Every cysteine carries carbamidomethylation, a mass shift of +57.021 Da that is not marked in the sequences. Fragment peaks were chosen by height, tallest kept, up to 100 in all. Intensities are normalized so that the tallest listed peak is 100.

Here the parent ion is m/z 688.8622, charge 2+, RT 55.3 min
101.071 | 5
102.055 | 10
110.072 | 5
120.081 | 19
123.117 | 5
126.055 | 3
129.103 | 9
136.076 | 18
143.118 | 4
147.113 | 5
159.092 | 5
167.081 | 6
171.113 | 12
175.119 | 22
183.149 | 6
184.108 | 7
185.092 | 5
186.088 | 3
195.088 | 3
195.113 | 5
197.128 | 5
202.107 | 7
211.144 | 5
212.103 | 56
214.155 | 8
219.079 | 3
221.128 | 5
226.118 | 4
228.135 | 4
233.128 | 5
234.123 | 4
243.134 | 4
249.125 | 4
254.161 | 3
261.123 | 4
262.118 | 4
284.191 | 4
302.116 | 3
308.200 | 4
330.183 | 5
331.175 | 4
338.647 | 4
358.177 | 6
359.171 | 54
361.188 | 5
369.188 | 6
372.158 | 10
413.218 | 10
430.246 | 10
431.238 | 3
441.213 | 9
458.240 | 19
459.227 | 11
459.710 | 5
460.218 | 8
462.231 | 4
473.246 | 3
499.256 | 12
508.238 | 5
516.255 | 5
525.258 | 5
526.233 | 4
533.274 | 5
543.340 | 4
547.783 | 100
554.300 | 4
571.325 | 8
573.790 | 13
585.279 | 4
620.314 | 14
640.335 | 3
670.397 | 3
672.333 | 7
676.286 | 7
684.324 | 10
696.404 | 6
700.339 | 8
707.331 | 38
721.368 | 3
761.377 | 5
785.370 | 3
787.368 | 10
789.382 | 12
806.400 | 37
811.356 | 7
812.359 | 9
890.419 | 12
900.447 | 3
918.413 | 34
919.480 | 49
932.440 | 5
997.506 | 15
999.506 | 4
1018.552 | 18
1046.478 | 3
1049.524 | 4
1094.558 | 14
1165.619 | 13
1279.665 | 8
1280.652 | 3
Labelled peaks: 102.055: imm E, 120.081: imm F, 175.119: y1, 184.108: a2, 212.103: b2, 331.175: a3, 359.171: b3, 361.188: int(NFV), 430.246: a4, 441.213: b4-NH3, 458.240: b4, 462.231: y4, 554.300: b5-NH3, 571.325: b5, 640.335: y12(2+), 670.397: b6, 707.331: y7, 789.382: y8-NH3, 806.400: y8, 919.480: y9, 1018.552: y10, 1165.619: y11, 1279.665: y12
Likeliest peptide: PNFVLVSSASAER
Confidence: 99%
Lower-ranked matches: none found
PTMs: none; Monoisotopic mass: 1375.7096 Da; Intensity explained: 41%; Bonds covered: 8 of 12; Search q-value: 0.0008; Taxon: Ectocarpus siliculosus; Precursor neutral mass: 1375.710 Da; Order not shown by the fragments: S7-A9, S10-E12

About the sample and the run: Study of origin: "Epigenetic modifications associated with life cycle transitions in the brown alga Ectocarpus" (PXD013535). The biological material was derived from Ectocarpus siliculosus. Experimental condition: strain: Ec32; material: histones from isolated nuclei; extract: acid-extracted histones, SDS-PAGE gel band, protease digest. Proteolytic enzyme: trypsin. How were the spectra acquired? On Q Exactive HF-X, using HCD.